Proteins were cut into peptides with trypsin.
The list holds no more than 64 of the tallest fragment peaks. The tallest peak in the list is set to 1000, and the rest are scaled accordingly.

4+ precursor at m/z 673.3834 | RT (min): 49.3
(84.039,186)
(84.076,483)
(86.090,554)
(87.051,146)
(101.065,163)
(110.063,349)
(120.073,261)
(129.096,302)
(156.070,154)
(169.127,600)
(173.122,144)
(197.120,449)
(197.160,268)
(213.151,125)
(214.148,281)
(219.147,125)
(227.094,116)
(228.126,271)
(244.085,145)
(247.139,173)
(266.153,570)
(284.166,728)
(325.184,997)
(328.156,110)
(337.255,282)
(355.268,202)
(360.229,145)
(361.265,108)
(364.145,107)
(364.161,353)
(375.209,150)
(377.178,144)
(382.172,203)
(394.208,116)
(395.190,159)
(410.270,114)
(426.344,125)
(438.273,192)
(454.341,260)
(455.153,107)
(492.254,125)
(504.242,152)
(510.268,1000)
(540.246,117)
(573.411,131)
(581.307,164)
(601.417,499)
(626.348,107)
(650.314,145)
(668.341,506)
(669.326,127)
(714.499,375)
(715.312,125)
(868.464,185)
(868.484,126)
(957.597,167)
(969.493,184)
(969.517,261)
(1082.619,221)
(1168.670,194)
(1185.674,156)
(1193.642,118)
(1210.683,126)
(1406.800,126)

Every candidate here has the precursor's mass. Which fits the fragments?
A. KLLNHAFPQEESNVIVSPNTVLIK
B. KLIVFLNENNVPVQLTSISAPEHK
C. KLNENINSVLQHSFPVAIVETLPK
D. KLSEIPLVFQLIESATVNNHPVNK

Answer: B

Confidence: confident
Identified fragments: b(3)-H2O++ (169.127), y(2)+ (284.166), internal PVQ (325.184), b(3)-H2O+ (337.255), b(3)+ (355.268), internal IVF (360.229), internal PEH (364.161), internal FLN (375.209), y(3)-H2O+ (395.190), a(4)+ (426.344), internal PVQL (438.273), b(4)+ (454.341), y(4)-H2O+ (492.254), internal FLNE (504.242), y(4)+ (510.268), a(5)+ (573.411), y(5)+ (581.307), b(5)+ (601.417), internal PVQLTS (626.348), y(6)-H2O+ (650.314), y(6)+ (668.341), b(6)+ (714.499), y(8)+ (868.464), b(8)+ (957.597), y(9)+ (969.493), y(10)+ (1082.619), b(10)-NH3+ (1168.670), b(10)+ (1185.674), y(11)-NH3+ (1193.642), y(11)+ (1210.683), y(13)+ (1406.800)